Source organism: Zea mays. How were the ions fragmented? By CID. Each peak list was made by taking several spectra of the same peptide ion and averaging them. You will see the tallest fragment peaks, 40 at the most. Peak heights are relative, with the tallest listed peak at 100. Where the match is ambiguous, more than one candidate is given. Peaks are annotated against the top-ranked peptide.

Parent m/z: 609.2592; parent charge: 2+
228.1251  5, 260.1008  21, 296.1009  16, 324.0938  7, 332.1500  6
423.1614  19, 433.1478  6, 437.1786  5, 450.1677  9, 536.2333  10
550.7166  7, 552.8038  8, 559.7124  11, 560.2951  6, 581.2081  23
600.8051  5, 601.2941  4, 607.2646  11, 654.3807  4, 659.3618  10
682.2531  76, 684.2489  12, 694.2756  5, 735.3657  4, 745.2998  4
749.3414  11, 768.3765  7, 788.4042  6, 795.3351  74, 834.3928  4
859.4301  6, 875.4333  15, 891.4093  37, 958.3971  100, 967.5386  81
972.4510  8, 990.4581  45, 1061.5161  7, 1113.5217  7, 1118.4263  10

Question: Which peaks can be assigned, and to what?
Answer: 450.17 y(3), 581.21 y(4), 682.25 y(5), 795.34 y(6), 958.40 y(7), 1118.43 y(8), 559.71 y(8)^2, 260.10 b(2), 423.16 b(3), 433.15 y(3)-17, 550.72 y(8)-18^2, 296.10 int C[Carbamidomethyl]Y-28, 324.09 int C[Carbamidomethyl]Y, 437.18 int C[Carbamidomethyl]YL

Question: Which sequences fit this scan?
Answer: VC[Carbamidomethyl]YLTMC[Carbamidomethyl]DR
Match confidence: confident, 99%

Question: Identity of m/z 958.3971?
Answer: At m/z 958.3971: y(7), corresponding to the last 7 residues (YLTMCDR), charge 1+.

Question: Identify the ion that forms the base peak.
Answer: At m/z 958.3971 the ion is y(7), which denotes the last 7 residues (YLTMCDR), charge 1+.